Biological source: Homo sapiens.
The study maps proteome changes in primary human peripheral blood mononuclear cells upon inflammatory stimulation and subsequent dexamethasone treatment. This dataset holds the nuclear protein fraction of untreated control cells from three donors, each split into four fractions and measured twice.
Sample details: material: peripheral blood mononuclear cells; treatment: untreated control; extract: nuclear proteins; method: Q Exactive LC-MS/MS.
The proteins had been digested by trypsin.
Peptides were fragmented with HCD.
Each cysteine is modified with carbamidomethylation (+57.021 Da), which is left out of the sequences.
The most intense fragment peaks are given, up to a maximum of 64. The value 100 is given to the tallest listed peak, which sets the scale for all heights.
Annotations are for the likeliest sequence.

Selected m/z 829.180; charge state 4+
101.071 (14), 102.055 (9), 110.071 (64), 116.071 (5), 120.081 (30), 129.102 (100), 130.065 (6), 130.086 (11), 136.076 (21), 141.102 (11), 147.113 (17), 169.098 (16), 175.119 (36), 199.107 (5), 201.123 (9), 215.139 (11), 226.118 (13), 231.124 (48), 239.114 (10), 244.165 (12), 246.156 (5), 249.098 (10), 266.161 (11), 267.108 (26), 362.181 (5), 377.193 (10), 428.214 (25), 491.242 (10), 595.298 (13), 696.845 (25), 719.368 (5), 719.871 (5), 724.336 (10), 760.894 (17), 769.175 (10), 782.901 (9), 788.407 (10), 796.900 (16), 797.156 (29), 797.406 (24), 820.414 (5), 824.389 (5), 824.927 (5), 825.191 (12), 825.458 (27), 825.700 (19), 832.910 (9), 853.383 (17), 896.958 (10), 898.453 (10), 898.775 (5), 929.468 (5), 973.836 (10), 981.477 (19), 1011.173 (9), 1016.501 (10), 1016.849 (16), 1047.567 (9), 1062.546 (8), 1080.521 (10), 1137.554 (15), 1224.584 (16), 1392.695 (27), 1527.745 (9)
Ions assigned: 175.119 y1, 246.156 y2, 595.298 y4, 724.336 y5, 853.383 y6, 981.477 y7, 491.242 y7++, 1137.554 y9, 1224.584 y10, 1392.695 y12, 696.845 y12++, 760.894 y13++, 797.406 y20+++, 1016.501 y26+++, 796.900 y27++++, 266.161 b2, 782.901 b13++, 896.958 b15++, 1062.546 y8-H2O, 377.193 b3-H2O, 101.071 imm. Q, 102.055 imm. E, 110.071 imm. H, 136.076 imm. Y, 797.156 y27++++ isotope
Leading candidate: KHELLNSTREDLQLDKPASGVKEEWYAR selected as M+1
Certainty: 0.90
Could also be: none in contention
PTMs: none
Calculated monoisotopic mass: 3311.6899 Da
Bonds covered: 14 of 27
Residues the ladder does not order: E3-T8, R9-Q13, L14-D15, P17-A18, G20-V21, W25-Y26